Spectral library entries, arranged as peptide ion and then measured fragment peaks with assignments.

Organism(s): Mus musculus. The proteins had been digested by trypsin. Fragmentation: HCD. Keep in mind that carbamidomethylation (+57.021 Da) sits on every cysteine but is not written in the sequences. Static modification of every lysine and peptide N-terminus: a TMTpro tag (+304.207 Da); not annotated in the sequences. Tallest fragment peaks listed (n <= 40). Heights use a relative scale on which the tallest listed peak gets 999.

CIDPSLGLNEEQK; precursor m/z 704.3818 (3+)
143.118 / 70 int(LG-CO)
167.081 / 91 int(PS-H2O)
171.113 / 35 int(LG)
185.092 / 50 int(PS)
226.082 / 63 int(NE-H2O)
230.170 / 38
240.098 / 37
244.093 / 123 int(NE)
305.214 / 72 cleaved tag
373.135 / 58 int(NEE)
388.288 / 92
430.218 / 52
451.320 / 581 y1
465.245 / 155 b1
486.761 / 55
522.358 / 55
524.278 / 76
561.369 / 55 y2-H2O
562.352 / 166 y2-NH3
578.330 / 138 b2
579.379 / 399 y2
664.890 / 159
690.411 / 80 y3-H2O
693.356 / 999 b3
702.361 / 42
708.421 / 302 y3
760.524 / 35
819.453 / 68 y4-H2O
837.464 / 148 y4
859.430 / 274 b5-H2O
877.441 / 325 b5
934.482 / 61 y5-NH3
951.506 / 200 y5
962.535 / 57 a6
972.517 / 54 b6-H2O
990.524 / 196 b6
1047.546 / 364 b7
1104.586 / 35 y7-NH3
1121.611 / 69 y7
1160.631 / 118 b8
Certainty: 0.99

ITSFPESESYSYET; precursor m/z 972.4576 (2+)
120.081 / 48 immonium F
136.076 / 529 immonium Y
199.071 / 47 int(ES-H2O)
199.107 / 43 int(PE-CO)
213.087 / 122
217.082 / 43 int(ES)
223.108 / 218 int(SY-CO)
227.102 / 143 int(PE)
231.097 / 175 y2-H2O
251.102 / 112 int(SY)
265.118 / 84 int(YE-CO)
286.103 / 70
293.113 / 91 int(YE)
296.124 / 103 int(PES-H2O)
314.135 / 70 int(PES)
320.124 / 87
390.304 / 45 a1
394.160 / 48 y3-H2O
418.299 / 175 b1
425.167 / 86
443.177 / 48 int(PESE)
512.199 / 84
519.346 / 107 b2
588.368 / 87 b3-H2O
606.379 / 226 b3
725.452 / 186 a4
735.436 / 230 b4-H2O
752.444 / 46
753.447 / 999 b4
762.292 / 44
979.542 / 289 b6
1066.574 / 105 b7
1195.617 / 190 b8
1264.639 / 150 b9-H2O
1282.648 / 118 b9
1417.720 / 41 a10
1427.700 / 62 b10-H2O
1445.717 / 48 b10
1514.735 / 106 b11-H2O
1532.747 / 66 b11
Certainty: 0.99

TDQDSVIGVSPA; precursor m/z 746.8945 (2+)
124.510 / 23
157.097 / 157 int(GV)
171.113 / 24 int(IG)
185.092 / 164 int(SP)
187.108 / 999 y2
244.129 / 78 int(GVS)
256.129 / 34 y3-H2O
270.181 / 21 int(VIG)
274.140 / 377 y3
339.203 / 21
357.213 / 40 int(SVIG)
382.691 / 47
406.262 / 45 b1
417.202 / 108
426.207 / 85
452.739 / 42
466.736 / 173
475.742 / 57
521.290 / 124 b2
532.284 / 37
560.794 / 46
649.348 / 64 b3
725.706 / 50
764.375 / 246 b4
823.412 / 24 a5
833.396 / 324 b5-H2O
851.407 / 462 b5
904.470 / 29
922.480 / 143 a6
932.465 / 216 b6-H2O
950.474 / 697 b6
1035.564 / 26 a7
1045.548 / 19 b7-H2O
1063.559 / 352 b7
1120.580 / 503 b8
1191.654 / 68 a9
1219.650 / 293 b9
1278.688 / 25 a10
1288.672 / 93 b10-H2O
1306.683 / 187 b10
Certainty: 0.99

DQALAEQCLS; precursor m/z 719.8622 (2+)
146.092 / 63
168.113 / 172
195.076 / 173
198.087 / 113
201.087 / 195 int(AE)
219.134 / 60 y2
240.098 / 131 int(EQ-H2O)
246.127 / 211 int(CL-CO)
258.108 / 91 int(EQ)
274.122 / 114 int(CL)
289.096 / 78 int(QC)
309.119 / 71
310.172 / 73
327.130 / 71
329.145 / 81 int(AEQ)
361.154 / 64 y3-H2O
366.714 / 250
379.165 / 67 y3
402.232 / 172
420.241 / 143 b1
450.162 / 99
451.320 / 239
466.755 / 60
468.172 / 128
548.299 / 162 b2
565.293 / 102
580.357 / 72
591.341 / 64 a3
610.798 / 248
619.336 / 773 b3
689.863 / 77
704.429 / 88 a4
732.420 / 999 b4
803.457 / 905 b5
857.466 / 87
858.472 / 140
932.500 / 679 b6
1060.558 / 306 b7
1129.581 / 163
1243.639 / 111
Certainty: 0.99

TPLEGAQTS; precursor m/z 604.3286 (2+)
175.119 / 114
187.071 / 70 int(EG)
189.087 / 154 y2-H2O
200.103 / 85 int(AQ)
207.097 / 237 y2
212.103 / 116 int(QT-H2O)
213.087 / 114
230.113 / 91 int(QT)
243.156 / 82
252.161 / 68
257.124 / 85 int(GAQ)
262.151 / 999
272.124 / 102
299.135 / 134
300.119 / 275
308.703 / 72
317.145 / 204 y3-H2O
373.224 / 212
401.735 / 447
406.262 / 826 b1
434.257 / 91
437.253 / 90
445.204 / 68 y5-H2O
551.807 / 84
586.808 / 102
588.404 / 98 a3
595.325 / 119 p-H2O++
616.398 / 639 b3
745.441 / 679 b4
774.341 / 70
802.462 / 830 b5
845.505 / 202 a6
873.499 / 944 b6
946.447 / 578
1001.557 / 286 b7
1046.455 / 208
1047.453 / 286
1050.465 / 139
1051.469 / 146
1052.471 / 205
Certainty: 0.99